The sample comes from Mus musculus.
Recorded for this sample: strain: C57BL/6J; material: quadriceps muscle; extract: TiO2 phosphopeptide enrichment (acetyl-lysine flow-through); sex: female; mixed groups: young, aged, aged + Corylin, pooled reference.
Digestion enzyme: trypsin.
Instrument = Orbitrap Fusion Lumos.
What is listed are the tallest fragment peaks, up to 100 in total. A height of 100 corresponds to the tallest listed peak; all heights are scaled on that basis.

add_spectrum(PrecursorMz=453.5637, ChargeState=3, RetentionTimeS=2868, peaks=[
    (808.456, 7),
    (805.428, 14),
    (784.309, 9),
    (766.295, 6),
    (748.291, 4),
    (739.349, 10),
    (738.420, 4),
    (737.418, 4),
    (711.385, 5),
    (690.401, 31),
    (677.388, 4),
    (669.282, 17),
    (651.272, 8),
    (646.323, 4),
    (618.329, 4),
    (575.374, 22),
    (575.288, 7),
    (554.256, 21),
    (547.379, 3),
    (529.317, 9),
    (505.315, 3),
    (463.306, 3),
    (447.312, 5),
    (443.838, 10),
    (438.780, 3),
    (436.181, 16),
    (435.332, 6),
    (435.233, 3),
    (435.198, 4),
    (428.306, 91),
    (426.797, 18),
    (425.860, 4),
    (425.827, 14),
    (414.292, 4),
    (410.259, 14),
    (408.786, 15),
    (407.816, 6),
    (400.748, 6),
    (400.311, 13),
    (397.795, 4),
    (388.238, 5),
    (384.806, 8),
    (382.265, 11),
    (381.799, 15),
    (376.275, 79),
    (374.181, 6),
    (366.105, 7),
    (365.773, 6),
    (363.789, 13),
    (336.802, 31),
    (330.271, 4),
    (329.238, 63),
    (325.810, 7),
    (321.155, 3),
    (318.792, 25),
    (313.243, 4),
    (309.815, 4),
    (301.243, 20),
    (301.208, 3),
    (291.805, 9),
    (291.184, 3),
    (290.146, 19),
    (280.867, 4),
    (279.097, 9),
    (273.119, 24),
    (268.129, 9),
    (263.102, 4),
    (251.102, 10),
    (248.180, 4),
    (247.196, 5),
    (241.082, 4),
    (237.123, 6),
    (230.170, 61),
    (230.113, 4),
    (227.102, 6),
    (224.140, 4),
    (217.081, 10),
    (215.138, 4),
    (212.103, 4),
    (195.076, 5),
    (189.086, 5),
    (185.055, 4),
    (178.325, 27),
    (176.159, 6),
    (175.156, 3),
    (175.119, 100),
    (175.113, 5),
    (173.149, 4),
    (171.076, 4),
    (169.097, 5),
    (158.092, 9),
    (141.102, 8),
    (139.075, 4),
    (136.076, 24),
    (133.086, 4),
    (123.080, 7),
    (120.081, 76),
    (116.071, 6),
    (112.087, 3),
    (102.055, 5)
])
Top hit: [TMT6plex]-VVFDDTYDR (0.99)
PTMs: a TMT 6/10/11-plex tag on the N-terminus; Molecular formula: C58[13C]4H92N13[15N]O20; Precursor error: -1.8 ppm; Share of listed intensity explained: 55%; Backbone bonds with an ion: 7 of 8; Protein: Carbonic anhydrase 3 (Ca3, P16015); Residues: 68-76; Order not fixed by the main ion series: T6-Y7
Peaks accounted for:
mz,ion
175.119,y1
290.146,y2
554.256,y4
669.282,y5
784.309,y6
329.238,b1
428.306,b2
575.374,b3
690.401,b4
805.428,b5
158.092,y1-NH3
273.119,y2-NH3
435.198,y3-H2O
436.181,y3-NH3
651.272,y5-H2O
766.295,y6-H2O
301.243,a1
400.311,a2
547.379,a3
189.086,internal DT-CO
217.081,internal DT
251.102,internal YD-CO
263.102,internal FD
279.097,internal YD
112.087,Imm-R-NH3
120.081,Imm-F
136.076,Imm-Y
230.170,cleaved tag